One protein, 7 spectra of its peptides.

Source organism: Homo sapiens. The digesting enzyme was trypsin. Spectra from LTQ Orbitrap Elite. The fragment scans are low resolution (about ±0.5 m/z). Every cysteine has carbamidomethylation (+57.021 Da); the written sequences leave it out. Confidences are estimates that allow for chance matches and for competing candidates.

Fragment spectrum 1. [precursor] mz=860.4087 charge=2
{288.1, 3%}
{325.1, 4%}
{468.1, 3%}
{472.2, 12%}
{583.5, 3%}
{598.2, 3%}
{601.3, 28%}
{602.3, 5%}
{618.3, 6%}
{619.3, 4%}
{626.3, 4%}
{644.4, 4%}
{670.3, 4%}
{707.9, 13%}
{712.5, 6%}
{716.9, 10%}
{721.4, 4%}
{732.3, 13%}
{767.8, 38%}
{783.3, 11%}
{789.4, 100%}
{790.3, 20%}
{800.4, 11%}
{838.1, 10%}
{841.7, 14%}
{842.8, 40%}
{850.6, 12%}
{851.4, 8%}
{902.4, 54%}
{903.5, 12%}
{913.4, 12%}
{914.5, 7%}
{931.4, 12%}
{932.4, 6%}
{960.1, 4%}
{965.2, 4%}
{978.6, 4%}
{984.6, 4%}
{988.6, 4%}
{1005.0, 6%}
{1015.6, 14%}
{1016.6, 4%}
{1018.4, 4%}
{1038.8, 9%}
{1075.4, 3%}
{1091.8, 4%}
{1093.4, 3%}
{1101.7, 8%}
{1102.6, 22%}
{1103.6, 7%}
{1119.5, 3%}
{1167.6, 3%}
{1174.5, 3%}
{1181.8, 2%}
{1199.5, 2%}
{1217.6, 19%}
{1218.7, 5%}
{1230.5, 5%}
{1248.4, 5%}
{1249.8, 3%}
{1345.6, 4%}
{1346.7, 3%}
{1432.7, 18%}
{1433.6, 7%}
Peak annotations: 325.1 y_3+ +SGR(+6.02), 472.2 y_4+ +F, 732.3 y_6+ +ME, 789.4 y_7+ +G, 902.4 y_8+ +L, 1015.6 y_9+ +L, 1102.6 y_10+ +S, 1217.6 y_11+ +D, 1345.6 y_12+ +Q, 1432.7 y_13+ +S, 716.9 y_13++, 767.8 y_14++ +T, 288.1 b_2+ +WT, 618.3 b_5+ +SQD, 931.4 b_8+ +SLL, 988.6 b_9+ +G, 1119.5 b_10+ +M, 1248.4 b_11+ +E, 1199.5 y_11-H2O+, 707.9 y_13-H2O++, 800.4 b_7-H2O+, 913.4 b_8-H2O+, 1230.5 b_11-H2O+, 601.3 y_5+ or b_5-NH3+, 790.3 y_7+ 13C, 903.5 y_8+ 13C, 932.4 b_8+ 13C, 1016.6 y_9+ 13C, 1103.6 y_10+ 13C, 1218.7 y_11+ 13C, 1346.7 y_12+ 13C, 1433.6 y_13+ 13C
Top hit: WTSQDSLLGMEFSGR(+6.02)
Posterior probability: 0.99

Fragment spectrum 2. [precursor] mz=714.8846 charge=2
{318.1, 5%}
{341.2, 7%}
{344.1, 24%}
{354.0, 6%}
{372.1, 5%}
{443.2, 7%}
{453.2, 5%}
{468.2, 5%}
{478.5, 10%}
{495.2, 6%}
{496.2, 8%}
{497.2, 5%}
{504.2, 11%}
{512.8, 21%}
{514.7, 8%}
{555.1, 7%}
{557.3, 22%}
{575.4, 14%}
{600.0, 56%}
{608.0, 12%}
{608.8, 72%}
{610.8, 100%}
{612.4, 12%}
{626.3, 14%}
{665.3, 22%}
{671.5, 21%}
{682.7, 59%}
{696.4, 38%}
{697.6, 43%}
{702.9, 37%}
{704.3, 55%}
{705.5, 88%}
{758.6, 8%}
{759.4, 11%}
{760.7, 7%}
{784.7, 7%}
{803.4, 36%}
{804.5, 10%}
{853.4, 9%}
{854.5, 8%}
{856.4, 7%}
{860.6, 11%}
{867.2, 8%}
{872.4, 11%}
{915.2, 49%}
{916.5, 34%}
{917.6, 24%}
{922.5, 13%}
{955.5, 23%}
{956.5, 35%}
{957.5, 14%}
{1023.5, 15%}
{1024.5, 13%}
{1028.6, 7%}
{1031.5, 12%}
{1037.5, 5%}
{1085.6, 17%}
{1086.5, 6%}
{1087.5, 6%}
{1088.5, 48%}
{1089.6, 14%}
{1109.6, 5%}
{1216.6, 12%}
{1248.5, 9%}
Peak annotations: 344.1 y_2+ +YR(+6.02), 443.2 y_3+ +V, 557.3 y_4+ +N, 704.3 y_5+ +M(+15.99), 803.4 y_6+ +V, 916.5 y_7+ +L, 1031.5 y_8+ +D, 1088.5 y_9+ +G, 1216.6 y_10+ +Q, 608.8 y_10++, 665.3 y_11++ +L, 341.2 b_3+ +VLQ, 626.3 b_6+ +GDL, 872.4 b_8+ +VM(+15.99), 1085.6 b_10+ +NV, 1248.5 b_11+ +Y, 495.2 b_5-H2O+, 496.2 b_5-NH3+, 705.5 parent-H2O++, 804.5 y_6+ 13C, 917.6 y_7+ 13C, 1086.5 b_10+ 13C, 1089.6 y_9+ 13C
Top hit: VLQGDLVM(+15.99)NVYR(+6.02)
Posterior probability: 0.99

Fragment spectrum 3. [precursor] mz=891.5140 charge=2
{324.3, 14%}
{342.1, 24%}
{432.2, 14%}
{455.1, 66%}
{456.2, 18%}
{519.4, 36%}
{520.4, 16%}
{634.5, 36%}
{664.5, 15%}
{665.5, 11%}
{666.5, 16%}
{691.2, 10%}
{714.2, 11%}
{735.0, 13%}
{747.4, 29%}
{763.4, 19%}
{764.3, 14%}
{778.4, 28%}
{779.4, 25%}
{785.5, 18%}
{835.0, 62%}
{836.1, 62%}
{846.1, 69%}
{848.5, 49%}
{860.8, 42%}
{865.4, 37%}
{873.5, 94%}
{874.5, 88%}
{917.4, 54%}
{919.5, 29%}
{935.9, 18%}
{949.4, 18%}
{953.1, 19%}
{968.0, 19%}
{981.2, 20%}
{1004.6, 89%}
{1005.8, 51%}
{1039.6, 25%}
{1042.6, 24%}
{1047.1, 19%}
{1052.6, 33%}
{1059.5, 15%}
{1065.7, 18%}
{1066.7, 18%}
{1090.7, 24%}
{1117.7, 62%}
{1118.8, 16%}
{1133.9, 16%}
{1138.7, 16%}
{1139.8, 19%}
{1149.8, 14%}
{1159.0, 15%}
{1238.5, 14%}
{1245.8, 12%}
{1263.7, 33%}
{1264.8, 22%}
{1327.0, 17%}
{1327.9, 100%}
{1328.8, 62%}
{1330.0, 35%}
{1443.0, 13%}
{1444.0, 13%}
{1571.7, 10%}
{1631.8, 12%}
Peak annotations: 432.2 y_4+, 519.4 y_5+ +S, 634.5 y_6+ +D, 747.4 y_7+ +L, 917.4 y_9+ +GL, 1004.6 y_10+ +S, 1117.7 y_11+ +L, 1327.9 y_13+ +PL, 664.5 y_13++, 1443.0 y_14+ +D, 835.0 y_16++ +PE, 455.1 b_4+, 778.4 b_7+ +PLL, 865.4 b_8+ +S, 1263.7 b_12+, 1631.8 b_16+, 456.2 b_4+ 13C, 520.4 y_5+ 13C, 1005.8 y_10+ 13C, 1118.8 y_11+ 13C, 1264.8 b_12+ 13C, 1328.8 y_13+ 13C, 1444.0 y_14+ 13C
Top hit: LPEDPLLSGLLDSPALK(+4.03)
Posterior probability: 0.99

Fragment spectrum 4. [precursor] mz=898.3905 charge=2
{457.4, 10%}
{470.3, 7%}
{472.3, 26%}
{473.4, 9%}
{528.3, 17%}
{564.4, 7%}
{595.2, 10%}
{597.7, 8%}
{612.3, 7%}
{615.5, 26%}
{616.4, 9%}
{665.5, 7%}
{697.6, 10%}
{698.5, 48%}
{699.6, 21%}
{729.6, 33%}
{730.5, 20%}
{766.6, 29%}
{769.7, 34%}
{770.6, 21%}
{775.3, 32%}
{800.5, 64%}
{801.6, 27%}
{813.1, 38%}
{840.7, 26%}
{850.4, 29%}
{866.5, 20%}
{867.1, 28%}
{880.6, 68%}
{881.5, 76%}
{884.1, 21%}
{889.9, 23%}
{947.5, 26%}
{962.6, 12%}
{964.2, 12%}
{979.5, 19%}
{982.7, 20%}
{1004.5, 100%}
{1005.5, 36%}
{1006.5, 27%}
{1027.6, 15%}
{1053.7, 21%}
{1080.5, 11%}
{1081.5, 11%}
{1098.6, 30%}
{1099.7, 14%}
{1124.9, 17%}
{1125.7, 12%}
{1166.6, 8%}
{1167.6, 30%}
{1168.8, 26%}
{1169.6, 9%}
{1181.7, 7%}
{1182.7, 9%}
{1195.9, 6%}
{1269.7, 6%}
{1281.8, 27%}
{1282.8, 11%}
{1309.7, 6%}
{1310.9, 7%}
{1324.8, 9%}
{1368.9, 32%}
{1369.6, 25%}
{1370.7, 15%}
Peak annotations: 457.4 y_3+ +M(+15.99)ER(+6.02), 528.3 y_4+ +A, 615.5 y_5+ +S, 729.6 y_6+ +N, 800.5 y_7+ +A, 947.5 y_8+ +F, 1004.5 y_9+ +G, 1167.6 y_10+ +Y, 1281.8 y_11+ +N, 1368.9 y_12+ +S, 813.1 y_15++ +AGQ, 1181.7 b_12+, 612.3 b_7-NH3+, 979.5 b_10-NH3+, 616.4 y_5+ 13C, 730.5 y_6+ 13C, 801.6 y_7+ 13C, 1005.5 y_9+ 13C, 1168.8 y_10+ 13C, 1282.8 y_11+ 13C
Top hit: GNAGQSNYGFANSAM(+15.99)ER(+6.02)
Posterior probability: 0.99

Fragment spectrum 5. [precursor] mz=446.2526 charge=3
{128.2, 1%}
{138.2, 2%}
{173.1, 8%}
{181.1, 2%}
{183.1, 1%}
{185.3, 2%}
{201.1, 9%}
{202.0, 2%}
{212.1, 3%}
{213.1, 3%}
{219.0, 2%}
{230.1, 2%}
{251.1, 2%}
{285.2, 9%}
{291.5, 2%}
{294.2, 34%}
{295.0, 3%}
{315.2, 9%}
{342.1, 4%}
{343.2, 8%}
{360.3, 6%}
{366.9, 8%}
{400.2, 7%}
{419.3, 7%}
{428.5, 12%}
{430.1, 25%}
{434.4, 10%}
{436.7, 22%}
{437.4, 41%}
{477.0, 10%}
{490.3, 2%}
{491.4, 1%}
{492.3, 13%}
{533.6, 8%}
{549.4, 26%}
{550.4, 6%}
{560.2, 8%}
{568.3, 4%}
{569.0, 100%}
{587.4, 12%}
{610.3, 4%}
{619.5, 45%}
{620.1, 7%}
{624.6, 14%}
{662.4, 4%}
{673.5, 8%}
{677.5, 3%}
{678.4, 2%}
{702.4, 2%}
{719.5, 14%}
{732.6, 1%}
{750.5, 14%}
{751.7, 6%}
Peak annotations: 419.3 y_3+ +THR(+6.02), 490.3 y_4+ +A, 587.4 y_5+ +P, 294.2 y_5++, 702.4 y_6+ +D, 477.0 y_8++ +HI, 533.6 y_9++ +I, 569.0 y_10++ +A, 619.5 y_11++ +T, 201.1 b_2+ +VT, 750.5 b_7+, 366.9 b_7-H2O++, 173.1 a_2+
Top hit: VTAIHIDPATHR(+6.02)
Posterior probability: 0.99

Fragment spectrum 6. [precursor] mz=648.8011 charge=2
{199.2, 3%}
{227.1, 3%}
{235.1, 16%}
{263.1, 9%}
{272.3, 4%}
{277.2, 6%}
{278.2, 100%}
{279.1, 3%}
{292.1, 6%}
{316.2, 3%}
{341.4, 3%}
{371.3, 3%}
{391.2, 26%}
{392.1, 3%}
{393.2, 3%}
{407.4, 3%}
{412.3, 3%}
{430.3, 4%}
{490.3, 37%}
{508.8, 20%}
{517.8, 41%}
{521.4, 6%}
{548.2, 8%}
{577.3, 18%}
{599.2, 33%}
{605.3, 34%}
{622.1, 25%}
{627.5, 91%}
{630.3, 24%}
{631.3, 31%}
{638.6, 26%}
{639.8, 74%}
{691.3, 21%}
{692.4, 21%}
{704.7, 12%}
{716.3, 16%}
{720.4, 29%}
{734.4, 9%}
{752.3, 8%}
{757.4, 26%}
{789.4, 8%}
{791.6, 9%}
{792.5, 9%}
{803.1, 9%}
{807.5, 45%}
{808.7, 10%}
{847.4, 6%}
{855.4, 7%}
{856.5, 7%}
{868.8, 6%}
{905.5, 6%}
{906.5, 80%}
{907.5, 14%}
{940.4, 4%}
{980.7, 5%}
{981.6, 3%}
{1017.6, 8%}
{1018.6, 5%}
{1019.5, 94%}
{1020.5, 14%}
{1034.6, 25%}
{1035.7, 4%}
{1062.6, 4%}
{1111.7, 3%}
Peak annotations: 278.2 y_2+ +PR(+6.02), 490.3 y_4+ +PD, 605.3 y_5+ +D, 720.4 y_6+ +D, 906.5 y_7+ +W, 1034.6 y_8+ +Q, 517.8 y_8++, 599.2 y_9++ +Y, 391.2 b_3+ +VYQ, 577.3 b_4+ +W, 692.4 b_5+ +D, 807.5 b_6+ +D, 1019.5 b_8+ +PD, 508.8 y_8-H2O++, 789.4 b_6-H2O+, 235.1 a_2+, 639.8 parent-H2O++, 392.1 b_3+ 13C, 907.5 y_7+ 13C, 1020.5 b_8+ 13C, 1035.7 y_8+ 13C
Top hit: VYQWDDPDPR(+6.02)
Posterior probability: 0.99

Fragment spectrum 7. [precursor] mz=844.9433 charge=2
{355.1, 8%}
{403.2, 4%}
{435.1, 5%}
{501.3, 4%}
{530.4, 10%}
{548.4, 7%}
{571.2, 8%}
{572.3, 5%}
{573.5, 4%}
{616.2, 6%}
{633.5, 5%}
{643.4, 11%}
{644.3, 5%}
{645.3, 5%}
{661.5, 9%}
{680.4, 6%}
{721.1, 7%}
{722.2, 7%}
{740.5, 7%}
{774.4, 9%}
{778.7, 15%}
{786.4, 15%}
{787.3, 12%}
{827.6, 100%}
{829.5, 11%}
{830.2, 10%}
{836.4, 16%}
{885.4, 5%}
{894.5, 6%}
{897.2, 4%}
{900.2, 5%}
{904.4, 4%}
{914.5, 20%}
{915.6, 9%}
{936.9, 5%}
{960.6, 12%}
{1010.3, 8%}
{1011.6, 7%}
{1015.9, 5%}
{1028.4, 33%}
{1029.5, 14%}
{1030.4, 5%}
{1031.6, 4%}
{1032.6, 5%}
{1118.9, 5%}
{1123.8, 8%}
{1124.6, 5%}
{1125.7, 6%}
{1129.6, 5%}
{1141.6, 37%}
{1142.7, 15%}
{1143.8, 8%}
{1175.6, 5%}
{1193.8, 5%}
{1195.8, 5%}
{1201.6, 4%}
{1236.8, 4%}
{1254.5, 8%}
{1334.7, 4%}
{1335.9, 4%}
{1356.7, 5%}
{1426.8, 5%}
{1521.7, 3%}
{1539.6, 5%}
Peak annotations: 355.1 y_3+ +GFK(+4.03), 571.2 y_5+ +TD, 786.4 y_7+ +TN, 914.5 y_9+ +AG, 1028.4 y_10+ +N, 1141.6 y_11+ +L, 1254.5 y_12+ +I, 1426.8 y_14+ +AT, 435.1 b_4+, 548.4 b_5+ +I, 661.5 b_6+ +L, 1334.7 b_13+, 530.4 b_5-H2O+, 643.4 b_6-H2O+, 829.5 b_8-NH3+, 885.4 b_9-H2O+, 1201.6 b_12-H2O+, 1521.7 b_15-NH3+, 633.5 a_6+, 644.3 b_6-H2O+ 13C, 915.6 y_9+ 13C, 1029.5 y_10+ 13C, 1142.7 y_11+ 13C, 1335.9 b_13+ 13C
Top hit: VYATILNAGTNTDGFK(+4.03)
Posterior probability: 0.99

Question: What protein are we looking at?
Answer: Fatty acid synthase (FASN, P49327).